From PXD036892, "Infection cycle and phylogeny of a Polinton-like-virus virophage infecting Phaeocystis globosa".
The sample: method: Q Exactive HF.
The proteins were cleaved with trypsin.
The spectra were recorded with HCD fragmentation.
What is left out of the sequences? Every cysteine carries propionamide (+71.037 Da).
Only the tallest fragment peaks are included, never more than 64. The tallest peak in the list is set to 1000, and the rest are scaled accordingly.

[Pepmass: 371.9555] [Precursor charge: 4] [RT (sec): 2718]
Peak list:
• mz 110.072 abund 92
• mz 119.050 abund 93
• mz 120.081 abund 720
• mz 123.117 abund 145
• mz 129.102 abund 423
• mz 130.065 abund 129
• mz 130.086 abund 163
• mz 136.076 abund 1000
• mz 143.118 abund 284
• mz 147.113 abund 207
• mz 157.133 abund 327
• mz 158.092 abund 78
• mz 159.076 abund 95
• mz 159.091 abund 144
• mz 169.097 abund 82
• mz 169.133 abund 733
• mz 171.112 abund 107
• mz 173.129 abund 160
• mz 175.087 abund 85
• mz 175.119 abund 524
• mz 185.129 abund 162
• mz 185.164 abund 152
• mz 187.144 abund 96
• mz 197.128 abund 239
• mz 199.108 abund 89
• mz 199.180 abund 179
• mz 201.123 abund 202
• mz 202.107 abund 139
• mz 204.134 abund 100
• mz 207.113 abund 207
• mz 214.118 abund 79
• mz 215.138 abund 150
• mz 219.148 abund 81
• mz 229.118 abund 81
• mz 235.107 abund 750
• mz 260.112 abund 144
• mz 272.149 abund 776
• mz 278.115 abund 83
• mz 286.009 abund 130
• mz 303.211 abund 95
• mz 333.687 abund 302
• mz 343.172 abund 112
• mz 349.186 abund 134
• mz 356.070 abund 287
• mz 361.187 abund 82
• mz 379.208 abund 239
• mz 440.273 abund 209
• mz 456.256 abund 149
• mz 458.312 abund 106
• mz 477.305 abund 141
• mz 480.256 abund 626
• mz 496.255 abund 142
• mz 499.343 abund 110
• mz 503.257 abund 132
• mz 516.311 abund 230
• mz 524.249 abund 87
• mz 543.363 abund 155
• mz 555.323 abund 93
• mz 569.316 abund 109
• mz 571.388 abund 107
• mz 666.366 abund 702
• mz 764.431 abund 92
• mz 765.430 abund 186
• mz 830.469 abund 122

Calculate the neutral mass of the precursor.
Taking the proton mass 1.00728 off the m/z and then multiplying by 4 gives 1483.793 Da.

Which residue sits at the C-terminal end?
The residue is arginine (R).

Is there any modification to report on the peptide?
Nope.

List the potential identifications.
VFYGGVPVPEHKR, 0.99

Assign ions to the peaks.
136.076: imm(Y), 120.081: imm(F), 666.366: y5, 175.119: y1, 333.687: y5^2, 440.273: y3, 765.430: y6, 496.255: a5, 569.316: y4, 303.211: y2, 110.072: imm(H), 524.249: b5, 278.115: int. YGG, 219.148: a2, 214.118: int. GGV, 158.092: y1-NH3

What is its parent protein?
RNA helicase (PANT1444_LOCUS2960, A0A7S0HC35, Phaeocystis antarctica), residues 160 to 172 (not unique: other genes encoding it, 1).